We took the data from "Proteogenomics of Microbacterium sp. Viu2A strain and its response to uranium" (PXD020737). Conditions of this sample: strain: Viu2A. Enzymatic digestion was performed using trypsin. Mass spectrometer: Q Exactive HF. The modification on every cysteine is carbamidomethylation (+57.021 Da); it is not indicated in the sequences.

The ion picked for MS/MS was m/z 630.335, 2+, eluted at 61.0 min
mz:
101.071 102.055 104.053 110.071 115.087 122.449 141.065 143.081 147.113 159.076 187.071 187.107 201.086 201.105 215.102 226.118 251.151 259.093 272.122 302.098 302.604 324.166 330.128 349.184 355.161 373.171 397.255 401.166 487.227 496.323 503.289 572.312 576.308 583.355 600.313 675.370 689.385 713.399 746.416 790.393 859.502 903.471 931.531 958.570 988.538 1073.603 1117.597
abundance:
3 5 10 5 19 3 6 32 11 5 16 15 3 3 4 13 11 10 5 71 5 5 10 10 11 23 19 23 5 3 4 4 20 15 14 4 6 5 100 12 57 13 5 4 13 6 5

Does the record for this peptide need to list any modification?
No, there is none to report.

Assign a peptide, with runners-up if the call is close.
ADDVLYSVHLK
Assignment confidence: almost certain
Runners-up: none found

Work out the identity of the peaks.
110.071 imm(H)
147.113 y1
159.076 a2
187.071 b2
187.107 internal SV
215.102 internal DV
251.151 internal HL
302.098 b3
324.166 internal SVH
330.128 internal DDV
373.171 a4
397.255 y3
401.166 b4
487.227 internal YSVH
496.323 y4
583.355 y5
746.416 y6
859.502 y7
958.570 y8
1073.603 y9
Another precursor seems to contribute: AAEELGINISSR, 2+, precursor 630.33. Ions: b2 143.081, b3 272.122, y3 349.184, y5 576.308, y9 988.538